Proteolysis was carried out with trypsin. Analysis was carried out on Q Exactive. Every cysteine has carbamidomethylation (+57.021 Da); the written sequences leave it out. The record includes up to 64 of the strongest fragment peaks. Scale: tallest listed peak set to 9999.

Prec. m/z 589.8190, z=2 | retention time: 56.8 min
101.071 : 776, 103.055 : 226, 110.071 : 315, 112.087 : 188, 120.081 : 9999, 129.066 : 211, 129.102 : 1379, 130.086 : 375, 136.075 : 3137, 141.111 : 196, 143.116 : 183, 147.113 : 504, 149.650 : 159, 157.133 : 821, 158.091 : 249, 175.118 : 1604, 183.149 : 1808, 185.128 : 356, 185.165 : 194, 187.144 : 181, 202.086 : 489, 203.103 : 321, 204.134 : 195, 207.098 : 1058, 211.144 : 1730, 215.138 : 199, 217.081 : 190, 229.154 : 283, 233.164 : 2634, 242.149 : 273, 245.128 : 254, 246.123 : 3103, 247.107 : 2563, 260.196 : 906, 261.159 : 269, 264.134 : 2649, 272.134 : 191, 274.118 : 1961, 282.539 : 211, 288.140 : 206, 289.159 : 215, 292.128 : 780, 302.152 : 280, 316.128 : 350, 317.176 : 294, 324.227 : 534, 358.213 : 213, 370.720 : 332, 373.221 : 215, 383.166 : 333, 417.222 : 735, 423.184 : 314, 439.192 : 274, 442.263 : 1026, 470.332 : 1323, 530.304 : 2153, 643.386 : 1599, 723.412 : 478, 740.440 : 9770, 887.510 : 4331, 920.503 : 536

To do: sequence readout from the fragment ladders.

The 2+ precursor ion, m/z 589.8190, has neutral mass 1177.623 Da.

From a start of water plus a proton (19.018), the y ions read from the C-terminal end:
y1 175.118: +156.100 = R
y2 289.159: +114.041 = N
y3 417.222: +128.063 = Q
y4 530.304: +113.082 = L/I
y5 643.386: +113.082 = L/I
y6 740.440: +97.054 = P
y7 887.510: +147.070 = F
Delta mass, final y ion to intact peptide (MH+): 291.12 = a gap (could be Q + Y, in either order)

b ions read from the N-terminal end; the starting point is a proton (1.007):
b2 292.128: +291.121 = a gap (could be Q + Y, in either order)
b3 439.192: +147.064 = F

From these steps alone: [291.121 Da]FPLLQNR. L stands for leucine or isoleucine, which have the same mass.

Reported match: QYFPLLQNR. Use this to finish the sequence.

QY accounts for the 291.121 gap (calc. 291.122).
The whole peptide comes to 1177.624 Da, against 1177.623 measured.

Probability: 99%
Assigned peaks: a1+ 101.071, Imm-R-NH3 112.087, Imm-F 120.081, Imm-Y 136.075, y1-NH3+ 158.091, y1+ 175.118, internal-PL-CO 183.149, internal-PL 211.144, internal-LQ 242.149, internal-FP 245.128, a2+ 264.134, y2-NH3+ 272.134, b2-H2O+ 274.118, y2+ 289.159, b2+ 292.128, internal-PLL 324.227, internal-FPL 358.213, y6++ 370.720, y3+ 417.222, b3+ 439.192, y4+ 530.304, y5+ 643.386, y6-NH3+ 723.412, y6+ 740.440, y7+ 887.510